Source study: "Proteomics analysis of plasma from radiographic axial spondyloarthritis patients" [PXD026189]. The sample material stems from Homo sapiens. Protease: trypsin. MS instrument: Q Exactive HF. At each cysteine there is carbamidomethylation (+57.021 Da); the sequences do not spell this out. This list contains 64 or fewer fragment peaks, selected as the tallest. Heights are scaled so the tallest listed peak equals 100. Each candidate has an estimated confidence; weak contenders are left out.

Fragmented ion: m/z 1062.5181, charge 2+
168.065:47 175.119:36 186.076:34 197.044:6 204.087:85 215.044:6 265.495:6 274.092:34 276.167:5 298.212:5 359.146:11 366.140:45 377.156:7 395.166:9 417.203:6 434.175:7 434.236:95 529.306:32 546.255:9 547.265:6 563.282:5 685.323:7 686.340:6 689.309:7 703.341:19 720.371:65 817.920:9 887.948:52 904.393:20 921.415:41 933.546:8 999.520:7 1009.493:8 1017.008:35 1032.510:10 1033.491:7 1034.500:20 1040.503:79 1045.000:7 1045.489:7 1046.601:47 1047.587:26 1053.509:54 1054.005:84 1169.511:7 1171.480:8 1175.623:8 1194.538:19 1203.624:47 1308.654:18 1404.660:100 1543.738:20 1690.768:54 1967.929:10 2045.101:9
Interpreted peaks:
y(1): 175.119
y(2): 276.167
y(4): 434.236
y(5): 563.282
y(8): 921.415
y(9): 1034.500
y(10): 1194.538
y(12): 1404.660
y(15)^2: 887.948
b(6): 720.371
b(10): 1203.624
y(4)-NH3: 417.203
y(8)-NH3: 904.393
b(5)-H2O: 546.255
b(6)-NH3: 703.341
b(13)-H2O: 1543.738
a(10): 1175.623
precursor-H2O^2: 1053.509
precursor-NH3^2: 1054.005
Suggested sequence: YGQ[Deamidated]TIRPICLPCTEGTTR (prob. 0.40)